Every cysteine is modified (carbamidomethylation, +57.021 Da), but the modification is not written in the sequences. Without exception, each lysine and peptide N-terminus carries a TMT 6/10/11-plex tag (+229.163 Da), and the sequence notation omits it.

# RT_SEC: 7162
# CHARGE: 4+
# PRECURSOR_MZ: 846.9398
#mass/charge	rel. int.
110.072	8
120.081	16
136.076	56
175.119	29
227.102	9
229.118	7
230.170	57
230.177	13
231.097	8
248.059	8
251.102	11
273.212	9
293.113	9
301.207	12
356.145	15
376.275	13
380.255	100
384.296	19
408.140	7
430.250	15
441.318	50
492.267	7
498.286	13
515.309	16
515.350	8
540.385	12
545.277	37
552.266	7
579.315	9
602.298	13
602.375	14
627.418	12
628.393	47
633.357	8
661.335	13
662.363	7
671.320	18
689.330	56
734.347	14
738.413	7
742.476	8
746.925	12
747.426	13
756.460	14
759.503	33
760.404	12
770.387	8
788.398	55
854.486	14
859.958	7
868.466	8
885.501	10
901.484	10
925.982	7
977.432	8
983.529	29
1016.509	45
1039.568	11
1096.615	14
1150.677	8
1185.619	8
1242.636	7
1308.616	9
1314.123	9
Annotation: y1 +R (175.119); y5 (759.503); y5++ (380.255); y8 +LYD (1150.677); y9++ +D (633.357); y11++ +AR (746.925); y11+++ (498.286); y13++ +QD (868.466); y13+++ (579.315); y14++ +D (925.982); y19++ (1242.636); b1 +A (301.207); b2 +E (430.250); b3 +D (545.277); b4 +G (602.298); b5 +S (689.330); b6 +V (788.398); b7 +I (901.484); b8 +D (1016.509); b10 +YE (1308.616); y2-NH3 (515.350); y5-NH3 (742.476); y11-NH3++ (738.413); y13-NH3++ (859.958); b5-H2O (671.320); b6-H2O (770.387); a1 (273.212); a5 (661.335); a6 (760.404); int ID (229.118); int YE (293.113); int DYE (408.140); immonium Y (136.076); tag ion (230.170); y11++ M+1 (747.426)
Proposed sequence: AEDGSVIDYELIDQDARDLYDAGVKR
Chance of being right: 0.99
Modifications: only the fixed ones; Formula: C141[13C]8H236N36[15N]2O51; Monoisotopic mass: 3383.7251 Da; Precursor mass error: +1.5 ppm; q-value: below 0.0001; From protein: Annexin A2 (ANXA2, P07355); Residues: 180-205; Species: Homo sapiens

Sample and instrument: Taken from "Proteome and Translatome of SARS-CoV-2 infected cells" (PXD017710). Sampled organism(s): Homo sapiens. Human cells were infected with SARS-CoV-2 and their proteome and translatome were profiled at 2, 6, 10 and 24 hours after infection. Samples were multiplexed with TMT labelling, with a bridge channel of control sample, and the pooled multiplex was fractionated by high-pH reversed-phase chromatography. Sample conditions: run type: fraction series; material: cells; fraction: 2. Cleaved with trypsin. Acquisition details: instrument Q Exactive HF, fragmentation HCD.